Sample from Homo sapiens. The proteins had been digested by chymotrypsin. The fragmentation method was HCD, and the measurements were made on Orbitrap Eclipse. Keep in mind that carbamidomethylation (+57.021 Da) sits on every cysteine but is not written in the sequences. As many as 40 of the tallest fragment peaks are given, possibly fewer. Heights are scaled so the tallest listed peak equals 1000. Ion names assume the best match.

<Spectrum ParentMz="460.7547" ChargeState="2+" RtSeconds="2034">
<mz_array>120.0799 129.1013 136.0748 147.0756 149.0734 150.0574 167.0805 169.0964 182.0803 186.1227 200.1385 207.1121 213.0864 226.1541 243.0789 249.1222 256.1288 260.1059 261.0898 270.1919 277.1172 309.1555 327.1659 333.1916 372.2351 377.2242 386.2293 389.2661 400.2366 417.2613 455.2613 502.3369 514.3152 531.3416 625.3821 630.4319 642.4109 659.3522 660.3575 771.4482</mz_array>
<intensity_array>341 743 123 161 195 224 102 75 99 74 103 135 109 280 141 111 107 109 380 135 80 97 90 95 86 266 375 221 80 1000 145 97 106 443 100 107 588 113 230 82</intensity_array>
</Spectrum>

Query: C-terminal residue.
That is methionine (M).

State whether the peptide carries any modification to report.
No, none.

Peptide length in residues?
The peptide is 7 residues long.

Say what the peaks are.
150.0574 = y1 +M, 270.1919 = b2 +RI, 417.2613 = b3 +F, 514.3152 = b4 +P, 642.4109 = b5 +K, 771.4482 = b6 +E, 386.2293 = b6 2+, 261.0898 = y2-H2O, 400.2366 = b3-NH3, 625.3821 = b5-NH3, 377.2242 = b6-H2O 2+, 389.2661 = a3, 226.1541 = int(PK), 120.0799 = imm(F)

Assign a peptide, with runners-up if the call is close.
RIFPKEM
Probability correct: 99%

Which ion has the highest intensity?
The peak at m/z 417.2613 comes from b3, that is, the first 3 residues (RIF), charge 1+.